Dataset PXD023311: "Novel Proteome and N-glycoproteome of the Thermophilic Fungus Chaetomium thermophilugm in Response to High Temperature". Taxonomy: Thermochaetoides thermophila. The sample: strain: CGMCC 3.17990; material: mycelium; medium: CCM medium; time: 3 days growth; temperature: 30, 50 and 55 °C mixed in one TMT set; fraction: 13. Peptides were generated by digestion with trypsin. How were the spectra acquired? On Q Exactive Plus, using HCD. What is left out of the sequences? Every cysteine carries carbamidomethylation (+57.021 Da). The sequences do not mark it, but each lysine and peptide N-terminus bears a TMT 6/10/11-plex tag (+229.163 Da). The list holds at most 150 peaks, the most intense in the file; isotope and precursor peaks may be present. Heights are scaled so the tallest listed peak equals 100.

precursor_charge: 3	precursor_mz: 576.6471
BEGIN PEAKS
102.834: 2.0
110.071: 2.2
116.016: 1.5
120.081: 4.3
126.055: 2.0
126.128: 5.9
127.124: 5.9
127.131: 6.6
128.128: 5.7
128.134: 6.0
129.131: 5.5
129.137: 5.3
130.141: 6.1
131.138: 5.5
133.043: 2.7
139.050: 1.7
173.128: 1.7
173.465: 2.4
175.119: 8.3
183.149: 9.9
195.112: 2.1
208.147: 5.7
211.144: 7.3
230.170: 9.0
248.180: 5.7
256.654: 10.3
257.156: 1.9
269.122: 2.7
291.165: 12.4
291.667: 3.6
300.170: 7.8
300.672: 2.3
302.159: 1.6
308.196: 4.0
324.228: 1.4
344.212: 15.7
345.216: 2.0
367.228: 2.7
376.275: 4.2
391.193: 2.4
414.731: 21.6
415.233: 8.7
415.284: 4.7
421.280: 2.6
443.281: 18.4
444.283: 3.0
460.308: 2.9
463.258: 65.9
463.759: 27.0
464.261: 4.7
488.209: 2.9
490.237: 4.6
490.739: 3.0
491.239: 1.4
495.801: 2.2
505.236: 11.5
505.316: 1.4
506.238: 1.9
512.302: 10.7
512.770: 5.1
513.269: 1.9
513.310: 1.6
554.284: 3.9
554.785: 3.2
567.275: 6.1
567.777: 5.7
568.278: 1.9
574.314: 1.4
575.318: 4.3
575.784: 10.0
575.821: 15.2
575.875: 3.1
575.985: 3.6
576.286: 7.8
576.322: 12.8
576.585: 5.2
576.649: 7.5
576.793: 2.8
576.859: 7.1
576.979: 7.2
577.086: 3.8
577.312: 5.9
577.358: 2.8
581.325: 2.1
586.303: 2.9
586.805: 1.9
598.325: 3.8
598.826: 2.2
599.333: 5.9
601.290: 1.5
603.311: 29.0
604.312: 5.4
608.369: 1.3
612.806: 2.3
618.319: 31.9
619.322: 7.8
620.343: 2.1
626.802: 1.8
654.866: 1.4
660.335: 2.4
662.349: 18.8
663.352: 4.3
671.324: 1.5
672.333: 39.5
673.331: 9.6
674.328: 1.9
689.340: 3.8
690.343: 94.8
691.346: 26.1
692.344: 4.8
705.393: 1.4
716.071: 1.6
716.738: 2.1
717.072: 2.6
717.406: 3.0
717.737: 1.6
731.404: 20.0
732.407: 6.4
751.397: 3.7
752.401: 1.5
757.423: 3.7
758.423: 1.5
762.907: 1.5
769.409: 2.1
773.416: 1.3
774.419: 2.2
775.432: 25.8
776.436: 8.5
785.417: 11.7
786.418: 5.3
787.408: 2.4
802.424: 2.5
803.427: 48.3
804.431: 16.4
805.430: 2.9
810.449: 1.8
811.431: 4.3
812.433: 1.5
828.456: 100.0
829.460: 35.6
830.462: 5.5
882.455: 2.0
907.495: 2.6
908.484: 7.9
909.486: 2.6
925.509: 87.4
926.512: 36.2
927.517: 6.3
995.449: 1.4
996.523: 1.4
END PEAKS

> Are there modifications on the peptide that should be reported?
No, none.

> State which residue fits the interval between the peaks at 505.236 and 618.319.
A residue mass of 113.084, that of leucine or isoleucine (L/I), matches the observed gap of 113.083.

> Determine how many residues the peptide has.
Residues: 13.

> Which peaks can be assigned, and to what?
m/z 126.13: reporter
m/z 127.12: reporter
m/z 127.13: reporter
m/z 128.13: reporter
m/z 128.13: reporter
m/z 129.13: reporter
m/z 129.14: reporter
m/z 130.14: reporter
m/z 131.14: reporter
m/z 133.04: imm C(cam)
m/z 175.12: y1
m/z 183.15: internal-LP-CO
m/z 195.11: internal-PP
m/z 211.14: internal-LP
m/z 230.17: whole tag
m/z 308.20: internal-LPP
m/z 324.23: internal-PII
m/z 344.21: b1
m/z 345.22: b1 M+1
m/z 391.19: y3
m/z 414.73: y7++
m/z 415.23: y7++ M+1
m/z 415.28: a2
m/z 421.28: internal-LPPI
m/z 443.28: b2
m/z 444.28: b2 M+1
m/z 463.26: y8++
m/z 463.76: y8++ M+1
m/z 464.26: y8++ M+2
m/z 488.21: y4-NH3
m/z 505.24: y4
m/z 506.24: y4 M+1
m/z 576.65: parent+++
m/z 576.98: parent+++ M+1
m/z 577.31: parent+++ M+2
m/z 601.29: y5-NH3
m/z 603.31: b3
m/z 604.31: b3 M+1
m/z 618.32: y5
m/z 619.32: y5 M+1
m/z 662.35: a4
m/z 663.35: a4 M+1
m/z 672.33: b4-H2O
m/z 673.33: b4-H2O M+1
m/z 674.33: b4-H2O M+2
m/z 690.34: b4
m/z 691.35: b4 M+1
m/z 692.34: b4 M+2
m/z 731.40: y6
m/z 732.41: y6 M+1
m/z 775.43: a5
m/z 776.44: a5 M+1
m/z 785.42: b5-H2O
m/z 786.42: b5-H2O M+1
m/z 803.43: b5
m/z 804.43: b5 M+1
m/z 805.43: b5 M+2
m/z 810.45: y7-H2O
m/z 811.43: y7-NH3
m/z 812.43: y7-NH3 M+1
m/z 828.46: y7
m/z 829.46: y7 M+1
m/z 830.46: y7 M+2
m/z 907.50: y8-H2O
m/z 908.48: y8-NH3
m/z 909.49: y8-NH3 M+1
m/z 925.51: y8
m/z 926.51: y8 M+1
m/z 927.52: y8 M+2

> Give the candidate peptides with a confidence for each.
NVCSLPPIINSER, probability 0.99